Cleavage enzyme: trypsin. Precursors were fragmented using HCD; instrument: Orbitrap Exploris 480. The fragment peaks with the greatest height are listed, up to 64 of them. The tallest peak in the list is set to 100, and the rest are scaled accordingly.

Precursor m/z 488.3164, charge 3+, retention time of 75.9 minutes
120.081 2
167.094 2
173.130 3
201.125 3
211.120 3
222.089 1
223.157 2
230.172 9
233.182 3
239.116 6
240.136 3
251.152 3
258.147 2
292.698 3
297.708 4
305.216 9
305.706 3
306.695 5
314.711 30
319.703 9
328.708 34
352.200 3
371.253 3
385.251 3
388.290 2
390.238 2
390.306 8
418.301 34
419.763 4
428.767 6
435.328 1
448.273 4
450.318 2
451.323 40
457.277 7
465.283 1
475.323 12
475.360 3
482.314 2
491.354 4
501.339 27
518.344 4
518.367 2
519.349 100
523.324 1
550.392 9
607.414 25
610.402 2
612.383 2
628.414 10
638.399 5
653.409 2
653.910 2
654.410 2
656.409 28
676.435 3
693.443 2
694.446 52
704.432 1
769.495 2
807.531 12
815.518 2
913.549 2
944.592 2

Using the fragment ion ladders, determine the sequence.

Precursor (3+) at m/z 488.3164: neutral mass 1461.927 Da.

We read the y series from the C-terminus, starting from water plus a proton (19.018):
y1 451.323: +432.305 = K(+304.21)
y2 550.392: +99.069 = V
y3 607.414: +57.022 = G
y4 694.446: +87.032 = S
y5 807.531: +113.085 = L/I
y6 944.592: +137.061 = H
Delta (MH+ - last y): 518.34 = a gap, perhaps L/I + T, after taking off the terminal +304.21

b ladder, starting at 1.007 for a proton, read from the N-terminus:
b1 418.301: +417.294 = L/I with the terminal +304.21
b2 519.349: +101.048 = T
b3 656.409: +137.060 = H
b4 769.495: +113.086 = L/I
b6 913.549: +144.054 = a gap, perhaps G + S
Spacing between the final b ion and MH+ minus water: 531.38 = a gap, perhaps K(+304.21) + V

Peptide: [TMTpro]-ITHLSGVK[TMTpro] | calculated mass: 1461.916 Da. These steps cannot tell L from I.

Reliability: 0.99
Fragment assignments:
451.323: y1
550.392: y2
607.414: y3
694.446: y4
807.531: y5
944.592: y6
523.324: y7++
418.301: b1
519.349: b2
656.409: b3
328.708: b3++
769.495: b4
385.251: b4++
428.767: b5++
913.549: b6
457.277: b6++
676.435: y4-H2O
501.339: b2-H2O
638.399: b3-H2O
319.703: b3-H2O++
419.763: b5-H2O++
448.273: b6-H2O++
390.306: a1
491.354: a2
628.414: a3
482.314: prec-H2O+++
173.130: internal LS-CO
201.125: internal LS
211.120: internal TH-CO
223.157: internal HL-CO
239.116: internal TH
240.136: internal LSG-H2O
251.152: internal HL
258.147: internal LSG
352.200: internal THL
305.216: cleaved tag